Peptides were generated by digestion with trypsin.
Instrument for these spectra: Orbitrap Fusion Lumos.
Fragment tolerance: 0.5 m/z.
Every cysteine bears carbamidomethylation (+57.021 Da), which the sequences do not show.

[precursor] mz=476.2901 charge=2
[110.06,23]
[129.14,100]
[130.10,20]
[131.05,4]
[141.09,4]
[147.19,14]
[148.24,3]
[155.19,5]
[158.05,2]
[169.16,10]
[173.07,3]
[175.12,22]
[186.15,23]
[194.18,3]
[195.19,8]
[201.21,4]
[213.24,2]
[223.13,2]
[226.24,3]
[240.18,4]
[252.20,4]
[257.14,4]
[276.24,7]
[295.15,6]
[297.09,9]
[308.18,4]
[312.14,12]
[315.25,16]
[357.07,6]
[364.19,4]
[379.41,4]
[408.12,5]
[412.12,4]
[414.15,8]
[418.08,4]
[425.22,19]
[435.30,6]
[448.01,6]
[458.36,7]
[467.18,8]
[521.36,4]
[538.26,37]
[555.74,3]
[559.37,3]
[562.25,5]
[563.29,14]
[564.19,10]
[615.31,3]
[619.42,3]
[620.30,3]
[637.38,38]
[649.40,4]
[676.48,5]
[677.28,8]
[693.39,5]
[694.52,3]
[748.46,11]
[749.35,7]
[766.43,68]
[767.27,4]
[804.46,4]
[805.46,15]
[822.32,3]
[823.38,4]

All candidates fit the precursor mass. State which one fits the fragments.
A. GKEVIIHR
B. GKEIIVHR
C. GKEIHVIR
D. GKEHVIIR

A
Tally of matched b and y ions: 10 for A, 7 for B, 6 for C and 8 for D.

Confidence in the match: 99%
Explained peaks:
Imm-H	110.06
b2-NH3	169.16
y1	175.12
b2	186.15
y2-NH3	295.15
b3-H2O	297.09
y2	312.14
b3	315.25
b4	414.15
y3	425.22
y4-NH3	521.36
y4	538.26
y5	637.38
y6-H2O	748.46
y6-H2O iso1	749.35
y6	766.43
y6 iso1	767.27